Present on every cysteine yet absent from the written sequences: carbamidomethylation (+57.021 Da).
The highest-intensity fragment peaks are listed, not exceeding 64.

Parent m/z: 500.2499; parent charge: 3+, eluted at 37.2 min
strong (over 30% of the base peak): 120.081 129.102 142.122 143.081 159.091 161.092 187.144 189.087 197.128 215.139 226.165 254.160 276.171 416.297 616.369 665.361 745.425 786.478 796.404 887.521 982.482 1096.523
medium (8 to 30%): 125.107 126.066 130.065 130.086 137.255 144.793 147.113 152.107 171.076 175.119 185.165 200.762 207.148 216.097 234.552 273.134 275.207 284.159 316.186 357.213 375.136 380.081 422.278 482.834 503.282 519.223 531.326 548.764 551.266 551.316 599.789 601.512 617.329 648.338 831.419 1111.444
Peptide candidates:
#1 STLTNWMNEFKK - firm, 99%
Theoretical neutral mass: 1497.7286 Da | Error: -0.5 ppm | Bond coverage: 9 of 11 | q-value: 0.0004 | Observed mass: 1497.728 Da
Peak labels: 796.404 = y6, 665.361 = y5, 161.092 = a2, 189.087 = b2, 982.482 = y7, 159.091 = Imm-W, 129.102 = y1-H2O, 120.081 = Imm-F, 1096.523 = y8, 147.113 = y1, 551.316 = y4, 171.076 = b2-H2O, 648.338 = y5-NH3, 548.764 = y8^2, 284.159 = b3-H2O, 275.207 = y2, 422.278 = y3, 316.186 = TLT internal, 375.136 = MNE internal, 130.086 = y1-NH3

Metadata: The proteins underwent trypsin digestion. Data acquired on Orbitrap Fusion.